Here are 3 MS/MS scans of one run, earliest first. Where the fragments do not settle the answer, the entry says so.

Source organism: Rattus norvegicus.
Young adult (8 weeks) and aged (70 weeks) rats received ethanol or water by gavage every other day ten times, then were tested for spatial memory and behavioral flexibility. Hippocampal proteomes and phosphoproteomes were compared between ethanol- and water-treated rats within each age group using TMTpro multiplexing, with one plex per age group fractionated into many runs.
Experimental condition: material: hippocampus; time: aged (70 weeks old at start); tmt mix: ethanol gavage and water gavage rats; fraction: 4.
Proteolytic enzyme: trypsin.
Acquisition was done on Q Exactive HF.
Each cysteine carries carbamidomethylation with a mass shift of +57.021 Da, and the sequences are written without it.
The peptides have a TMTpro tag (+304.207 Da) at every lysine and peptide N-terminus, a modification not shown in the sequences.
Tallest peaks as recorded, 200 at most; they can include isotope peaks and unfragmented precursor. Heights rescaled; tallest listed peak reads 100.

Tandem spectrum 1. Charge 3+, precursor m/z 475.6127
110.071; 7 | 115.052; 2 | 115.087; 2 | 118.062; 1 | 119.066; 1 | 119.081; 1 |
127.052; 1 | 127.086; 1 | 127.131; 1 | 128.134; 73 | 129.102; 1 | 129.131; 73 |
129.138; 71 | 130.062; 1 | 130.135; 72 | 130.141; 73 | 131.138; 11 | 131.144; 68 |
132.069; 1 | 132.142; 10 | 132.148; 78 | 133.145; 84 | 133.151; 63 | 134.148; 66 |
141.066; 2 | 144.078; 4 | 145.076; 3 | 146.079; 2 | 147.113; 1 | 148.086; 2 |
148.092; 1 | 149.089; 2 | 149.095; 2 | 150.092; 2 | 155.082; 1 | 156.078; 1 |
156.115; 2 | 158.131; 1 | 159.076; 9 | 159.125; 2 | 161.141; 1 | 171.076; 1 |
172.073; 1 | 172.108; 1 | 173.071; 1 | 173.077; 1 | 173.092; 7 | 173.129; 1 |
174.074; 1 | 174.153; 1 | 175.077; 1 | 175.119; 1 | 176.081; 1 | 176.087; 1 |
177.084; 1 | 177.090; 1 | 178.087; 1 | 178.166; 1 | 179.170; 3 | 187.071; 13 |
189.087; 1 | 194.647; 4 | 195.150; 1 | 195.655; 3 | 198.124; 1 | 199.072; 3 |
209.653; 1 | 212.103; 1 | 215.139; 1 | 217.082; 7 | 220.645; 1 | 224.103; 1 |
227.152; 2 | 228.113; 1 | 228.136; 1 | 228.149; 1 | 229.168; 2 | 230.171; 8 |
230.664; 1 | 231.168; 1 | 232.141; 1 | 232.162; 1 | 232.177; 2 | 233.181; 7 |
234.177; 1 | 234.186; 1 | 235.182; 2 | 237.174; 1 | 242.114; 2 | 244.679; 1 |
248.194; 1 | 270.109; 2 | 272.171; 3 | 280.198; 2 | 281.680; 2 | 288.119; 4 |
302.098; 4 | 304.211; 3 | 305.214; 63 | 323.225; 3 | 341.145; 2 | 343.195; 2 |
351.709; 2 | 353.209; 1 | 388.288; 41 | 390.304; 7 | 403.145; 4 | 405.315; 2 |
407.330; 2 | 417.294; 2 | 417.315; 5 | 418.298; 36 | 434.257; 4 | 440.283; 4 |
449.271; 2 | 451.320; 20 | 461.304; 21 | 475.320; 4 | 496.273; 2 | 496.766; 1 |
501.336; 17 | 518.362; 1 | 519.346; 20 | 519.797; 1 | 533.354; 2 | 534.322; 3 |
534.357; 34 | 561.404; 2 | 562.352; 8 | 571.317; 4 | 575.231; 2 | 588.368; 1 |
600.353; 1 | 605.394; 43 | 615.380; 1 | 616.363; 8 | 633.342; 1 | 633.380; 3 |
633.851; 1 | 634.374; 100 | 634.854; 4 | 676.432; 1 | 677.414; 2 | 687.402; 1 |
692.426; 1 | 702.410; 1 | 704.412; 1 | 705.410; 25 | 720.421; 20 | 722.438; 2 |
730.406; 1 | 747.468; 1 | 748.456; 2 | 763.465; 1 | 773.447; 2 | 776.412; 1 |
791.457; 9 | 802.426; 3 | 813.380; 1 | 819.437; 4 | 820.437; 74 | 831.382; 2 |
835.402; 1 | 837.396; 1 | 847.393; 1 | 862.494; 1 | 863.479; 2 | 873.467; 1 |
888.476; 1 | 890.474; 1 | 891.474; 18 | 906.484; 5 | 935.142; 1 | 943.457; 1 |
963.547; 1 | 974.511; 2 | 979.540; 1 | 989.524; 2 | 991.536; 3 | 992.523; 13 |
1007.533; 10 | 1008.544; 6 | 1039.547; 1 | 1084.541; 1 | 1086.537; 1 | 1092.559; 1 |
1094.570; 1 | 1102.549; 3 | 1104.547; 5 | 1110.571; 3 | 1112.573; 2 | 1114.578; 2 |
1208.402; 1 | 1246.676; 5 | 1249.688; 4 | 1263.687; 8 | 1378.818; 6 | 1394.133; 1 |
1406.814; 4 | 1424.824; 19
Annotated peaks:
451.320: y1 +K
605.394: y3 +PG
863.479: y5 +EE
449.271: b2 +SG
562.352: b3 +L
820.437: b5 +EE
974.511: b7 +PG
588.368: y3-NH3
802.426: b5-H2O
534.357: a3
1424.824: p
305.214: whole tag
127.131: reporter
128.134: reporter
129.131: reporter
129.138: reporter
130.135: reporter
130.141: reporter
131.138: reporter
131.144: reporter
132.142: reporter
132.148: reporter
133.145: reporter
133.151: reporter
134.148: reporter
Putative IDs:
1. SGLEEPGK: 75%

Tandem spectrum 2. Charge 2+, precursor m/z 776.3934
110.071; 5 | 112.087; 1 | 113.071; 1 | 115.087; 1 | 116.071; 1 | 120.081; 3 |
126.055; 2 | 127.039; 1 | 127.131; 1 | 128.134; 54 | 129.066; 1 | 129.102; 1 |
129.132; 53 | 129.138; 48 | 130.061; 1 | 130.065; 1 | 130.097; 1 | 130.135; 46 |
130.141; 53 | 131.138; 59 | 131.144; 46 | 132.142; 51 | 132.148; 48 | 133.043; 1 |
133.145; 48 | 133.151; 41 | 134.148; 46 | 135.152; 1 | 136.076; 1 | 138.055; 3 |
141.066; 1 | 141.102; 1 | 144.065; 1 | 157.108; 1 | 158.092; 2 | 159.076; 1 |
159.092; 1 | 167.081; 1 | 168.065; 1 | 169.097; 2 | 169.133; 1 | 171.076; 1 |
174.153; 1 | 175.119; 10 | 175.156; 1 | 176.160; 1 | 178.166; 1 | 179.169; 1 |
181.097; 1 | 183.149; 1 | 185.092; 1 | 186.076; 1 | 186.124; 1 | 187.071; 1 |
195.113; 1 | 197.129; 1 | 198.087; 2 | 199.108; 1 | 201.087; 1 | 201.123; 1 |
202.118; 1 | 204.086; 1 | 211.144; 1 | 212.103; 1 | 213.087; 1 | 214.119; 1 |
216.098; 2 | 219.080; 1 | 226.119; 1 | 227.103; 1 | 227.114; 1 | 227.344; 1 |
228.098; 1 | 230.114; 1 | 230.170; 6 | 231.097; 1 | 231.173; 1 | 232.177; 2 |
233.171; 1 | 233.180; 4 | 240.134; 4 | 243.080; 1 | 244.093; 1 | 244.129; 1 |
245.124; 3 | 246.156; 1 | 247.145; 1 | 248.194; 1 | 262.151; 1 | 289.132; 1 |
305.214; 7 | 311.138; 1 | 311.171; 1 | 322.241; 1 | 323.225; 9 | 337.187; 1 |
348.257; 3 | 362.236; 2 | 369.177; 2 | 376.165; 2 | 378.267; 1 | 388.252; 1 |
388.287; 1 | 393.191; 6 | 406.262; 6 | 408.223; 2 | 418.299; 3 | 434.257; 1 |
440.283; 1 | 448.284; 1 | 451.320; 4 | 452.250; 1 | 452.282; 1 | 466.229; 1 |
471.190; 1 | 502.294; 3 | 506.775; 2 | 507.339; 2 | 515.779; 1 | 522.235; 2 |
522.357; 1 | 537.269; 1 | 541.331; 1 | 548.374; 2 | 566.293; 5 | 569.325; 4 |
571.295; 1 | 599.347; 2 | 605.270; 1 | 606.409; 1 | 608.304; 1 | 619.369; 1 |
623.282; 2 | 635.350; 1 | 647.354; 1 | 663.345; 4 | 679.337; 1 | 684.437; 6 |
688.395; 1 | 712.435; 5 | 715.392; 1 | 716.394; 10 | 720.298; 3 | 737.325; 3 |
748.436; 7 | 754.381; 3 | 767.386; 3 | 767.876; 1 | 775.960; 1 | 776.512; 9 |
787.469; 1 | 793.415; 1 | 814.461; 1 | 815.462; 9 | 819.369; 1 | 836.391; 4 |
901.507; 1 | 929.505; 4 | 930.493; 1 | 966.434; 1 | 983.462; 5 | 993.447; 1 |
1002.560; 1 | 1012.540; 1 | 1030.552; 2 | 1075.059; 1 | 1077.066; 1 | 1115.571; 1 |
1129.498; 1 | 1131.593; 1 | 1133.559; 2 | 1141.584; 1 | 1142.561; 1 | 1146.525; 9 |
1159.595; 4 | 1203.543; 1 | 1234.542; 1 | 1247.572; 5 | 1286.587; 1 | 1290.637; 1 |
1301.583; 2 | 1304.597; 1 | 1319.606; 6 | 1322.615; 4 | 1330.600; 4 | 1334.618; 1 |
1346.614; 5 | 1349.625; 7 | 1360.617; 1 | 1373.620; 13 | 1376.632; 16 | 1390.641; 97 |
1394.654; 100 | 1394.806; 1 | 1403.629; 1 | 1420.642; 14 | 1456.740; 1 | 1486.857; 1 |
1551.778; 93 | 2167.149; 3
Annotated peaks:
175.119: y1 +R
262.151: y2 +S
393.191: y3 +M
522.235: y4 +E
623.282: y5 +T
737.325: y6 +N
836.391: y7 +V
983.462: y8 +F
1146.525: y9 +Y
406.262: b1 +T
569.325: b2 +Y
716.394: b3 +F
815.462: b4 +V
929.505: b5 +N
1030.552: b6 +T
1159.595: b7 +E
1290.637: b8 +M
157.108: y1-H2O
158.092: y1-NH3
245.124: y2-NH3
376.165: y3-NH3
605.270: y5-H2O
720.298: y6-NH3
819.369: y7-NH3
966.434: y8-NH3
1129.498: y9-NH3
1012.540: b6-H2O
1141.584: b7-H2O
1142.561: b7-NH3
378.267: a1
541.331: a2
688.395: a3
787.469: a4
901.507: a5
1002.560: a6
1131.593: a7
767.386: p-H2O++
767.876: p-NH3++
1551.778: p
112.087: R-NH3 immonium
120.081: F immonium
136.076: Y immonium
305.214: whole tag
127.131: reporter
128.134: reporter
129.132: reporter
129.138: reporter
130.135: reporter
130.141: reporter
131.138: reporter
131.144: reporter
132.142: reporter
132.148: reporter
133.145: reporter
133.151: reporter
134.148: reporter
135.152: reporter
Putative IDs:
1. TYFVNTEMSR: 99%

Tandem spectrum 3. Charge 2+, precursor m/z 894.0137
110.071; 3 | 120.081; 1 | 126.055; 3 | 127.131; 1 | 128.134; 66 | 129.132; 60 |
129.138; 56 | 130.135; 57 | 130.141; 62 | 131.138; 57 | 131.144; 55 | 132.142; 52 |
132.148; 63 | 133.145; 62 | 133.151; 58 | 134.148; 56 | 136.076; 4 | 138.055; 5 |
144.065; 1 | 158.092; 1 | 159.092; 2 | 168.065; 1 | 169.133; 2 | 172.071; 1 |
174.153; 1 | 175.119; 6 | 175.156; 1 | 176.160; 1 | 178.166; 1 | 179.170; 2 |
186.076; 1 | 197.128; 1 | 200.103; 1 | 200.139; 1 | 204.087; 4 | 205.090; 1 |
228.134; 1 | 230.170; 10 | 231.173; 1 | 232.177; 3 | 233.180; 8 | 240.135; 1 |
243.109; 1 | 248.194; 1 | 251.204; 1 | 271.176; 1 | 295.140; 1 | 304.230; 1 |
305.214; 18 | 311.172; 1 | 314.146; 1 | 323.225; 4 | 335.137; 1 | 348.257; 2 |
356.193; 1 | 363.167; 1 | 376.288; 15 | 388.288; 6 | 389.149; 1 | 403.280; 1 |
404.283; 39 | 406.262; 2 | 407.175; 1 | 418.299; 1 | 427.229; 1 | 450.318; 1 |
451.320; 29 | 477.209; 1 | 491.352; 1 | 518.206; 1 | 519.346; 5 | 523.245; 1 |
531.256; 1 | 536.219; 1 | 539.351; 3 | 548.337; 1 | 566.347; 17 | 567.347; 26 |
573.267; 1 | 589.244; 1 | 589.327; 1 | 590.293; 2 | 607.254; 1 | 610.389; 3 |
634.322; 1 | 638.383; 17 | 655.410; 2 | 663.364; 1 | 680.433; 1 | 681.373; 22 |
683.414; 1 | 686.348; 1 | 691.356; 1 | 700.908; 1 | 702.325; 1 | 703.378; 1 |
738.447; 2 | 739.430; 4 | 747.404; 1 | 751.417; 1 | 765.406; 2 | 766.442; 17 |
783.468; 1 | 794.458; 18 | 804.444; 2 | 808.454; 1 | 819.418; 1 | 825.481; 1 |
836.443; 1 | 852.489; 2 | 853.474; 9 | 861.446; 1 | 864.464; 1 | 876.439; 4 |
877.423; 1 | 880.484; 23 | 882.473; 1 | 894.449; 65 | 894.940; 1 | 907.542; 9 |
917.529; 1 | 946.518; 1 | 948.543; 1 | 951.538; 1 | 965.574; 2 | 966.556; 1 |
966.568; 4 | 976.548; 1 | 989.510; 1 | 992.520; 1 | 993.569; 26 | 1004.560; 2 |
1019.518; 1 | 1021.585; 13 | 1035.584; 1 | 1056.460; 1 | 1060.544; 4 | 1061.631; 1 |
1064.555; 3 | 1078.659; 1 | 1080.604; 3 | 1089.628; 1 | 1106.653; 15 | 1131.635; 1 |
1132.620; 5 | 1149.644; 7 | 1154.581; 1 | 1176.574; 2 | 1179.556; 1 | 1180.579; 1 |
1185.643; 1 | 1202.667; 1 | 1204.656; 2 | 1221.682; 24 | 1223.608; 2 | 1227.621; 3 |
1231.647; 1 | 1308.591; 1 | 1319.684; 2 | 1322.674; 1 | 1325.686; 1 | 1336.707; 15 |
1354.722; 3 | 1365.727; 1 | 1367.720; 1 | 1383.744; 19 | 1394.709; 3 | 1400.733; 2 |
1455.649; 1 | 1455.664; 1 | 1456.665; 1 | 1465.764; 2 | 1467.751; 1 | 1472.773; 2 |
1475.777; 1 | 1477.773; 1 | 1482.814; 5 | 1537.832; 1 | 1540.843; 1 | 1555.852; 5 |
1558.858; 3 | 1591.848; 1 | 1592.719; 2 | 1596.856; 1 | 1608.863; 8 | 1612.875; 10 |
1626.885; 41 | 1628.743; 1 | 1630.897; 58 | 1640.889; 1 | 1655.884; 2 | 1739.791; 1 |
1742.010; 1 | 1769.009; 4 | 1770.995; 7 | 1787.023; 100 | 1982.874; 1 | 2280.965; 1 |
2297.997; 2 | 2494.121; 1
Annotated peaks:
451.320: y1 +K
566.347: y2 +D
681.373: y3 +D
794.458: y4 +I
907.542: y5 +L
1021.585: y6 +N
1149.644: y7 +Q
1383.744: y9 +YA
404.283: b1 +V
567.347: b2 +Y
638.383: b3 +A
766.442: b4 +Q
880.484: b5 +N
993.569: b6 +L
1106.653: b7 +I
1221.682: b8 +D
1336.707: b9 +D
548.337: y2-H2O
663.364: y3-H2O
1004.560: y6-NH3
1131.635: y7-H2O
1132.620: y7-NH3
1202.667: y8-H2O
1365.727: y9-H2O
976.548: b6-NH3
1089.628: b7-NH3
1204.656: b8-NH3
1319.684: b9-NH3
376.288: a1
539.351: a2
610.389: a3
738.447: a4
852.489: a5
965.574: a6
1078.659: a7
1787.023: p
200.103: internal AQ
200.139: internal NL-CO
228.134: internal NL
243.109: internal QN
314.146: internal AQN
356.193: internal QNL
363.167: internal YAQ
427.229: internal AQNL
477.209: internal YAQN
136.076: Y immonium
305.214: whole tag
127.131: reporter
128.134: reporter
129.132: reporter
129.138: reporter
130.135: reporter
130.141: reporter
131.138: reporter
131.144: reporter
132.142: reporter
132.148: reporter
133.145: reporter
133.151: reporter
134.148: reporter
Putative IDs:
1. VYAQNLIDDK: 99%